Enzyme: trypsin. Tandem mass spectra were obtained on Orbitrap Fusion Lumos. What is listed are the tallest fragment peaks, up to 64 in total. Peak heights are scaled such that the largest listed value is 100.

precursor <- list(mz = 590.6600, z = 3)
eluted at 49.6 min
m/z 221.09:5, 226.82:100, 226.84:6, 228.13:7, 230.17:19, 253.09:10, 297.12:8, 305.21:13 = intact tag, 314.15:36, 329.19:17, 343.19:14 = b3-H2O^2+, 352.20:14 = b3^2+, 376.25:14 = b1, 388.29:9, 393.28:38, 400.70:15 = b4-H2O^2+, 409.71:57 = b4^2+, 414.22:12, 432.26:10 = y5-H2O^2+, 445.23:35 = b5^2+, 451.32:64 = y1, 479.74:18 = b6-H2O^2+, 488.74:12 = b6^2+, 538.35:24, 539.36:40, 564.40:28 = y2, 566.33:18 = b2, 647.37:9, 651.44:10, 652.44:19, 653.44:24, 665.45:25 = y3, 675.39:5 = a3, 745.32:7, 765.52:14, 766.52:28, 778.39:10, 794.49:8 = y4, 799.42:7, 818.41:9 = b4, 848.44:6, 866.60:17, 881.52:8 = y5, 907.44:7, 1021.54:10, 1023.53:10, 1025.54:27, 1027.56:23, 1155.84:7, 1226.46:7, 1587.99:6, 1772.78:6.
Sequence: [TMTpro]-AW[Trp->Kynurenin]HDASETIK[TMTpro]
Estimated confidence: strong
Next best: n/a
Mods: a TMTpro tag on the N-terminus, oxidation to kynurenine on W2 and a TMTpro tag on K10
Chemical formula: C66[13C]14H126N16[15N]4O24
Matched intensity: 39%
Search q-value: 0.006
Source protein: Alkyl hydroperoxide reductase C (ahpC, Q6MK92)
Precursor neutral mass: 1768.958 Da
Residues whose order the peaks leave open: none